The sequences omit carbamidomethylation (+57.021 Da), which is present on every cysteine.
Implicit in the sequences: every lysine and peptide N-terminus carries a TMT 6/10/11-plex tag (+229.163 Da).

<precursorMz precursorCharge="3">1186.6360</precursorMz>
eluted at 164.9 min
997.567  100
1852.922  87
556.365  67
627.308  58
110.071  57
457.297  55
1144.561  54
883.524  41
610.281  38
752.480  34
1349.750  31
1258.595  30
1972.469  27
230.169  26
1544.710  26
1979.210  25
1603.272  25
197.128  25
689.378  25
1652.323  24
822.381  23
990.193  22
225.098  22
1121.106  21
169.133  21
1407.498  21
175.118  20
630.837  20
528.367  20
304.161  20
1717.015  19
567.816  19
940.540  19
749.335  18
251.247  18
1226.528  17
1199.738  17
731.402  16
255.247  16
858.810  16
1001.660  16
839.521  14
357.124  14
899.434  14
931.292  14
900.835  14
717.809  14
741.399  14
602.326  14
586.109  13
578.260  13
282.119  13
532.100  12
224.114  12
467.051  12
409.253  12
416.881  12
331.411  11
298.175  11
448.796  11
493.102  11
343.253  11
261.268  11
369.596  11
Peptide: LNVPVMGGHSGVTIIPVISQANPSVSFPPEER
Reliability: 90%
Precursor error: -1.5 ppm
Intensity explained: 52%
Bonds covered: 14 of 31
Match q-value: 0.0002
Organism: Mytilus galloprovincialis
Order not shown by the fragments: P4-V5, S10-V12, T13-A21, P23-F27, P28-E30
Peaks accounted for: 110.07 is immonium H; 169.13 is internal VP-CO; 175.12 is y1; 197.13 is internal VP; 225.10 is internal HS; 230.17 is cleaved tag; 282.12 is internal GHS; 304.16 is y2; 343.25 is b1; 457.30 is b2; 528.37 is a3; 556.37 is b3; 567.82 is b9(2+); 602.33 is b10-H2O(2+); 610.28 is y5-NH3; 627.31 is y5; 630.84 is b11-H2O(2+); 689.38 is b12(2+); 752.48 is b5; 883.52 is b6; 940.54 is b7; 997.57 is b8; 1144.56 is y10; 1258.60 is y11

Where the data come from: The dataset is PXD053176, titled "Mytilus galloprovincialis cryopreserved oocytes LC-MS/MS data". Sample from Mytilus galloprovincialis. Sample conditions: material: oocytes; multiplexed conditions: seawater control, DMSO 1.5 M, ethylene glycol 1.5 M, each cryoprotectant with flash freezing or monitored slow freezing; fraction: 7. The protease used was trypsin. Tandem mass spectra were obtained on LTQ Orbitrap Elite.